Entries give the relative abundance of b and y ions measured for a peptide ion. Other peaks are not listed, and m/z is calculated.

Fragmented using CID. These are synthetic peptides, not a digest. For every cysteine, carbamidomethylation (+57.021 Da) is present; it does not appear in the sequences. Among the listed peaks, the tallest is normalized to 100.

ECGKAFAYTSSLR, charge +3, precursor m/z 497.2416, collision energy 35
175.119; 3 y1
188.121; 1 y3^2
231.637; 4 y4^2
238.102; 1 b4^2
273.621; 6 b5^2
282.161; 21 y5^2
288.203; 8 y2
290.081; 4 b2
347.102; 2 b3
347.155; 2 b6^2
363.693; 33 y6^2
375.235; 35 y3
382.673; 6 b7^2
399.211; 3 y7^2
462.267; 100 y4
464.205; 17 b8^2
472.745; 5 y8^2
475.197; 8 b4
514.729; 7 b9^2
546.234; 2 b5
558.245; 2 b10^2
563.315; 94 y5
572.311; 2 y10^2
600.822; 35 y11^2
601.761; 10 b11^2
680.838; 2 y12^2
693.302; 3 b6
726.378; 24 y6
764.340; 5 b7
797.415; 7 y7
927.403; 3 b8
1015.521; 1 y9
1028.451; 1 b9

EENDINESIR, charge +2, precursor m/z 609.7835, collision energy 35
175.119; 2 y1
259.092; 2 b2
288.203; 9 y2
309.664; 1 y5^2
366.206; 1 y6^2
373.135; 1 b3
375.235; 41 y3
480.741; 7 y8^2
488.162; 3 b4
504.278; 22 y4
545.262; 2 y9^2
601.246; 32 b5
618.321; 100 y5
715.289; 3 b6
731.405; 15 y6
844.332; 3 b7
846.432; 9 y7
931.364; 1 b8
960.474; 13 y8
1044.448; 2 b9
1089.517; 1 y9

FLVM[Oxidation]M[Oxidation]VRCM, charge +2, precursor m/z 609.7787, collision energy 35
261.160; 38 b2
283.133; 3 y4^2
360.228; 19 b3
430.168; 7 y6^2
455.238; 24 b7^2
466.190; 63 y3
479.702; 64 y7^2
507.264; 23 b4
535.253; 100 b8^2
565.258; 37 y4
654.299; 4 b5
712.294; 34 y5
753.367; 31 b6
859.329; 56 y6
909.469; 26 b7
958.398; 46 y7
1069.499; 8 b8
1071.482; 1 y8